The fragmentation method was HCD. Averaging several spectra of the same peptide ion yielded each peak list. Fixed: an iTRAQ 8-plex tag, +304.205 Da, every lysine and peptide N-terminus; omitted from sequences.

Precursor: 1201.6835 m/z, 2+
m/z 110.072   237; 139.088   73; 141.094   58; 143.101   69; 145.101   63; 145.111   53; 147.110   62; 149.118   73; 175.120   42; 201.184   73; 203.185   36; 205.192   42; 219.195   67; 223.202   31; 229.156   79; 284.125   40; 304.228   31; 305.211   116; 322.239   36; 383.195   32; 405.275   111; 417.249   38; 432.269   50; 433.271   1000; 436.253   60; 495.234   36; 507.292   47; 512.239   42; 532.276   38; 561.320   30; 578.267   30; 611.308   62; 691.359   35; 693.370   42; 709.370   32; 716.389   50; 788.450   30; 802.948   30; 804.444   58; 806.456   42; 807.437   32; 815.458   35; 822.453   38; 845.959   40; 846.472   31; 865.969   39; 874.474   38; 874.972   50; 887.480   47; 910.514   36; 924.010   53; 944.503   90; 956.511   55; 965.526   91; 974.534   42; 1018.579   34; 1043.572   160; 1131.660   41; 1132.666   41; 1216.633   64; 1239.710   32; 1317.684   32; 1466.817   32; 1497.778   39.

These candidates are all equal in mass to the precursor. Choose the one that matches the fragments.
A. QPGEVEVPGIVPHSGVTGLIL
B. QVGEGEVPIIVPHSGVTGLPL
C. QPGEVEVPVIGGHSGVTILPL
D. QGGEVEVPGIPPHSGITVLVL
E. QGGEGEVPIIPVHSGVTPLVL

Answer C: QPGEVEVPVIGGHSGVTILPL. Matching the b and y ions to the spectrum gives 7 for A, 2 for B, 12 for C, 2 for D and 1 for E.

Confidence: 0.99
Annotation:
y2	229.156
b1	433.271
b4	716.389
b5	815.458
b6	944.503
b7	1043.572
b9	1239.710
b12	1466.817
b14++	845.959
b15++	874.474
b16++	924.010
b17++	974.534
b15-NH3++	865.969
b17-H2O++	965.526
a1	405.275
PGE internal	284.125
PGEV internal	383.195
PGEVE internal	512.239
PVIGGH internal	561.320
PGEVEV internal	611.308
imm(H)	110.072
whole tag	305.211
b14++ M+1	846.472
b15++ M+1	874.972